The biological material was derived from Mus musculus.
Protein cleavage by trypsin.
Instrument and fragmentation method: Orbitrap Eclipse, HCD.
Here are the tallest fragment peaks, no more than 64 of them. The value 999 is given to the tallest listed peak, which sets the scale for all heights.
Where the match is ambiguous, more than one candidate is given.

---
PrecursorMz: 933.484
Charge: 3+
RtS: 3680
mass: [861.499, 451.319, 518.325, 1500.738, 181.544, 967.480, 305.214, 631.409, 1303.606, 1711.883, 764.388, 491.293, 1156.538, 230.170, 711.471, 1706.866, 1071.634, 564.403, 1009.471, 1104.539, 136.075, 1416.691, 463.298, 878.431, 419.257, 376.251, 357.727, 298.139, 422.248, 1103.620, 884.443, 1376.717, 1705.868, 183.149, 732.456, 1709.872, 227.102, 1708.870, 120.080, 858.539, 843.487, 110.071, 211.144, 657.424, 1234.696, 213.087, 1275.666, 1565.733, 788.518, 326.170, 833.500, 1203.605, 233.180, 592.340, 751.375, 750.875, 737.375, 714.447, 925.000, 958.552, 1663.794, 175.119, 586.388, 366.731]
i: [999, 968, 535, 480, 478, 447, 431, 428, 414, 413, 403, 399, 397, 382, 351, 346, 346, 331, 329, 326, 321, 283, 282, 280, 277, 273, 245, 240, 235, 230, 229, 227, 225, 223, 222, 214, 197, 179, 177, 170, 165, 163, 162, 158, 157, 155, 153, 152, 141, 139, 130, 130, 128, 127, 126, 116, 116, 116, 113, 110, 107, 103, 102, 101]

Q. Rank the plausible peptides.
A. (tmtpro)-NVITEPIYPEAVHM(ox)FAVNMFR [very strong, 99%]

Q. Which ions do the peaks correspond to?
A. 175.119 [y1+]; 737.375 [y6+]; 884.443 [y7+]; 419.257 [b1+]; 518.325 [b2+]; 631.409 [b3+]; 732.456 [b4+]; 861.499 [b5+]; 958.552 [b6+]; 1071.634 [b7+]; 1234.696 [b8+]; 967.480 [y8-CH4SO+]; 1104.539 [y9-CH4SO+]; 1203.605 [y10-CH4SO+]; 1500.738 [y13-CH4SO+]; 1663.794 [y14-CH4SO+]; 714.447 [b4-H2O+]; 843.487 [b5-H2O+]; 833.500 [a5+]; 298.139 [PEA internal]; 110.071 [imm H]; 120.080 [imm F]; 136.075 [imm Y]; 305.214 [whole tag]

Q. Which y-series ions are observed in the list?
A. y1, y6 and y7.

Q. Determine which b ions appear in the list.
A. b1, b2, b3, b4, b5, b6, b7 and b8.

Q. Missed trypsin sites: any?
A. Zero missed sites.

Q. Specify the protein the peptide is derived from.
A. Serine/threonine-protein phosphatase 2A 56 kDa regulatory subunit gamma isoform (Ppp2r5c, Q60996), residues 85 to 105.